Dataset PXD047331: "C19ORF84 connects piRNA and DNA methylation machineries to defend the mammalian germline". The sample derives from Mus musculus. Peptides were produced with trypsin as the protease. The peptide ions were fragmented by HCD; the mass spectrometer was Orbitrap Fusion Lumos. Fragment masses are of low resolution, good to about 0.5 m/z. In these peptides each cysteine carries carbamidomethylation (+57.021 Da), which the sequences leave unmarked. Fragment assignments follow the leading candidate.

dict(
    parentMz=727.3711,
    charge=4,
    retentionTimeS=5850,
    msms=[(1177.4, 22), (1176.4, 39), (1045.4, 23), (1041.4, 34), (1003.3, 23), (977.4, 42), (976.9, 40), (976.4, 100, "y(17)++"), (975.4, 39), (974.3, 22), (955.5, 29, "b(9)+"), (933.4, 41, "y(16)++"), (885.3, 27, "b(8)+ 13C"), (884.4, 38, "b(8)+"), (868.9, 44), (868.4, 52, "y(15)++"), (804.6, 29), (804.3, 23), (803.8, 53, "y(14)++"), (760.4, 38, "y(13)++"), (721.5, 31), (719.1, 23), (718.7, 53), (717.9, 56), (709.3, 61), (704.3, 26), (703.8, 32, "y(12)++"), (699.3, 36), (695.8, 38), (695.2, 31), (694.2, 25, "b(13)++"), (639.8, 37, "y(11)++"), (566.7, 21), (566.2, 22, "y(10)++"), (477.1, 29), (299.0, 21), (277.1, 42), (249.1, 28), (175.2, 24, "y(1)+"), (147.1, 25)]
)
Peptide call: KLVSPETEASEESLQFSLEKPTTAER - highly likely
Mods: none | Theoretical neutral mass: 2905.4557 Da | Error: -0.1 ppm | Specificity: one end was not made by the enzyme | Order taken from the database: K1-E8, S17-E25